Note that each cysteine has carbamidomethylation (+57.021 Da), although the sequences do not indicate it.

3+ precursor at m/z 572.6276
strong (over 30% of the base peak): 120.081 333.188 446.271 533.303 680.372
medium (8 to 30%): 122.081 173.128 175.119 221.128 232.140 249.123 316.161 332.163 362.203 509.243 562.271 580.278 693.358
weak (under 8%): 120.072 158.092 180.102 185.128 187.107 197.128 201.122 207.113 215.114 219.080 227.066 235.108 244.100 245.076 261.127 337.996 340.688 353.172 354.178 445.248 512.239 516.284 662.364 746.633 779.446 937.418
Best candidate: TFLM[+15.9949]AIEDVFSITGR
ID confidence: 99%
PTMs: oxidation on M4 | Molecular formula: C77H122N18O24S | Theoretical neutral mass: 1714.8600 Da | Mass error: +0.6 ppm | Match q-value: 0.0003 | Neutral mass: 1714.861 Da | Stretches of unproven order: T1-F2, E7-D8
Assigned peaks:
120.081	Imm-F
158.092	y_1-NH3
173.128	internal-SI-CO
175.119	y_1
185.128	internal-AI
201.122	internal-SI
207.113	internal-FS-CO
215.114	y_2-NH3
219.080	internal-M[+15.9949]A
221.128	a_2
227.066	internal-ED-H2O
232.140	y_2
235.108	internal-FS
245.076	internal-ED
249.123	b_2
261.127	internal-LM[+15.9949]
316.161	y_3-NH3
332.163	internal-LM[+15.9949]A
333.188	y_3
340.688	y_6(2+)
362.203	b_3
445.248	internal-LM[+15.9949]AI
446.271	y_4
509.243	b_4
516.284	b_5-CH4SO
533.303	y_5
562.271	b_5-H2O
580.278	b_5
662.364	y_6-H2O
680.372	y_6
693.358	b_6
779.446	y_7

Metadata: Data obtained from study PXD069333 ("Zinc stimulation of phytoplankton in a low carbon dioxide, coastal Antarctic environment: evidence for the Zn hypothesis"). Shipboard incubation experiments with natural coastal Antarctic phytoplankton communities tested whether zinc, iron and vitamin B12 limit growth. Seawater was amended with iron, zinc, B12, combinations, or the iron chelator desferrioxamine B, and the biomass was analysed by metaproteomics to detect zinc and iron stress proteins. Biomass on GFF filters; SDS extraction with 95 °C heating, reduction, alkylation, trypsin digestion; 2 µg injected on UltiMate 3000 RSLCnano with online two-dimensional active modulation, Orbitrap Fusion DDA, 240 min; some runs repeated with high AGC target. Experimental condition: organism: marine phytoplankton community (marine metagenome); material: seawater particulate biomass on GFF filter; setting: coastal Antarctic surface ocean, shipboard incubation; treatment: iron + zinc. Proteolysis was carried out with trypsin. The spectra were recorded on Orbitrap Fusion.